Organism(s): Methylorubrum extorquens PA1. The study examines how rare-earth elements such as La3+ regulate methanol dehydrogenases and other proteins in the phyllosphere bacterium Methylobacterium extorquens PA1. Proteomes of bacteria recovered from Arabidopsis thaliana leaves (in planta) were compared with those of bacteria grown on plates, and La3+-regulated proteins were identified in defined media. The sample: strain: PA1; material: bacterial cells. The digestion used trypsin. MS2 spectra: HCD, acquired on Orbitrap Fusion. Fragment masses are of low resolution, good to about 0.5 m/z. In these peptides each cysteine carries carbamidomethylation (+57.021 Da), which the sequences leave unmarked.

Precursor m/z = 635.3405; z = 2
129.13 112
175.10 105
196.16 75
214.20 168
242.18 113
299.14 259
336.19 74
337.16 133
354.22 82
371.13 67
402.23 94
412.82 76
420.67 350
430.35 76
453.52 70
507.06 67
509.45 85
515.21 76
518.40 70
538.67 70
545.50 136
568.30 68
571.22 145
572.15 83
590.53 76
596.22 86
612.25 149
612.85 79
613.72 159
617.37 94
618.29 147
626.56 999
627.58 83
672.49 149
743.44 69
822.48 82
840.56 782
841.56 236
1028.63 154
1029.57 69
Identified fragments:
y7 672.49
y7^2 337.16
y8 743.44
y9 840.56
y9^2 420.67
y11 1028.63
y11^2 515.21
b2 242.18
b3 299.14
b4 430.35
y1-18 129.13
y9-18 822.48
b5-18 509.45
a2 214.20
a4 402.23
y6 or y12^2 571.22
prec-18^2 626.56
y9 iso1 841.56
y11 iso1 1029.57
Candidates, best first:
1. QLGMPATGRPGGK (near certain)
Precursor mass error: +0.4 ppm; Share of listed intensity explained: 68%; Order taken from the database: Q1-L2, T7-K13